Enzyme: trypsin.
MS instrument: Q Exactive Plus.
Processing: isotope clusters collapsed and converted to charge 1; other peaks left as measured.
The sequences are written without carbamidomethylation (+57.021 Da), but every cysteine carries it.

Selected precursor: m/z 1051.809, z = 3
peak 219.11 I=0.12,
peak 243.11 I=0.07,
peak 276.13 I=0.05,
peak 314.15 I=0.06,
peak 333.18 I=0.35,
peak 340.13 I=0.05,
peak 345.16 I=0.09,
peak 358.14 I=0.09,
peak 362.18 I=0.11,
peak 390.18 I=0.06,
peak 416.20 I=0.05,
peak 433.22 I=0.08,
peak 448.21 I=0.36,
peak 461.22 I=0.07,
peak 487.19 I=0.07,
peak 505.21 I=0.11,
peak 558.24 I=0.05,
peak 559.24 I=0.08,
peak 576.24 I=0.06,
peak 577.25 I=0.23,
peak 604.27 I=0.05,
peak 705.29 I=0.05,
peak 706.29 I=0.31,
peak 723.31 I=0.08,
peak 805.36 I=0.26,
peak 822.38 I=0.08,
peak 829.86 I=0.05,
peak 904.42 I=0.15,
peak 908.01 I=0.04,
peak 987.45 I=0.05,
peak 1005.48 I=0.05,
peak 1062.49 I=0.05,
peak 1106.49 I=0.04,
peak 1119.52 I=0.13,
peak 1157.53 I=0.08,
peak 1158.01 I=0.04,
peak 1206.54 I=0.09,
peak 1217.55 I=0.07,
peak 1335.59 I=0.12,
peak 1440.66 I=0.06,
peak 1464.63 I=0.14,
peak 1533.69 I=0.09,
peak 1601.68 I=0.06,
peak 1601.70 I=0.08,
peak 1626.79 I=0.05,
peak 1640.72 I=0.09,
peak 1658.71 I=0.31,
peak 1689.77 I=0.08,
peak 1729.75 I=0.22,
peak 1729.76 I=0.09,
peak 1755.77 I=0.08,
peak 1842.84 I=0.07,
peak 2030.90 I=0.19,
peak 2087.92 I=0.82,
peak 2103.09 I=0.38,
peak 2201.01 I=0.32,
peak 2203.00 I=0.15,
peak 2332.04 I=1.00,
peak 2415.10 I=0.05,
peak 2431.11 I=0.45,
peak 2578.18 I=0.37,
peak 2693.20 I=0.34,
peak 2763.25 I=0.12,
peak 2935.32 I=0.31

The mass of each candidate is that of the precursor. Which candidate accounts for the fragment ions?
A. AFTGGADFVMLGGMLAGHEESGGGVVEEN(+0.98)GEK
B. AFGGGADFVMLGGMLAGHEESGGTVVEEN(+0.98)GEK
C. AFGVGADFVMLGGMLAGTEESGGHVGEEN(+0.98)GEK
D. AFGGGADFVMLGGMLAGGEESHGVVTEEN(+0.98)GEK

B.

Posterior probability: 0.99
Peak labels:
333.18: y_3
448.21: y_4
577.25: y_5
706.29: y_6
805.36: y_7
904.42: y_8
1005.48: y_9
1062.49: y_10
1119.52: y_11
1206.54: y_12
1335.59: y_13
1464.63: y_14
1601.70: y_15
1658.71: y_16
829.86: y_16(2+)
1729.75: y_17
1842.84: y_18
987.45: y_19(2+)
2030.90: y_20
2087.92: y_21
2201.01: y_22
2332.04: y_23
2431.11: y_24
2578.18: y_25
2693.20: y_26
2935.32: y_30
219.11: b_2
276.13: b_3
390.18: b_5
461.22: b_6
576.24: b_7
723.31: b_8
822.38: b_9
1689.77: b_18
559.24: y_5-H2O
1640.72: y_16-H2O
1157.53: y_23-H2O(2+)
1158.01: y_23-NH3(2+)
558.24: b_7-H2O
705.29: b_8-H2O
433.22: a_6
243.11: internal GGGA